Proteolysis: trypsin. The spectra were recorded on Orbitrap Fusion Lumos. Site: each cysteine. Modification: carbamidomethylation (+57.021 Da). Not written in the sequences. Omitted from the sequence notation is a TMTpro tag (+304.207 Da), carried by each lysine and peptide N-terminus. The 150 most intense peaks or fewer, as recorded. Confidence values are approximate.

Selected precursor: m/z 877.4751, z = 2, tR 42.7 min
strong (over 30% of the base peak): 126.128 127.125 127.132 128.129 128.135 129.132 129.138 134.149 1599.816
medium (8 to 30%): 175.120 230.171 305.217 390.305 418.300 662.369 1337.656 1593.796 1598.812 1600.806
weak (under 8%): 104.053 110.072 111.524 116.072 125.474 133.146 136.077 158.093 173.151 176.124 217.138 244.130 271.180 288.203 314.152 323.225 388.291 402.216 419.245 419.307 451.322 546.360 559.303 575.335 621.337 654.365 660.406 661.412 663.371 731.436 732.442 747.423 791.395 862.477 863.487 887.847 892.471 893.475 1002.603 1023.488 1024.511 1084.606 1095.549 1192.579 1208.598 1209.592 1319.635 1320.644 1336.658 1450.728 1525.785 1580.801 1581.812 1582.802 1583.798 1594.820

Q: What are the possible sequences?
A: LQNAMTESGVMLR (confidence 0.90)

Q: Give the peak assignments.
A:
  104.053 M immonium
  126.128 tag reporter
  127.125 tag reporter
  127.132 tag reporter
  128.129 tag reporter
  128.135 tag reporter
  129.132 tag reporter
  129.138 tag reporter
  133.146 tag reporter
  134.149 tag reporter
  158.093 y(1)-NH3
  175.120 y(1)
  176.124 y(1) 13C
  244.130 internal-SGV
  271.180 y(2)-NH3
  288.203 y(2)
  305.217 tag ion
  390.305 a(1)
  402.216 y(3)-NH3
  418.300 b(1)
  419.245 y(3)
  419.307 b(1) 13C
  546.360 b(2)
  575.335 y(5)
  660.406 b(3)
  661.412 b(3) 13C
  662.369 y(6)
  663.371 y(6) 13C
  731.436 b(4)
  732.442 b(4) 13C
  791.395 y(7)
  862.477 b(5)
  863.487 b(5) 13C
  892.471 y(8)
  893.475 y(8) 13C
  1023.488 y(9)
  1208.598 y(11)
  1319.635 y(12)-NH3
  1320.644 y(12)-NH3 13C
  1336.658 y(12)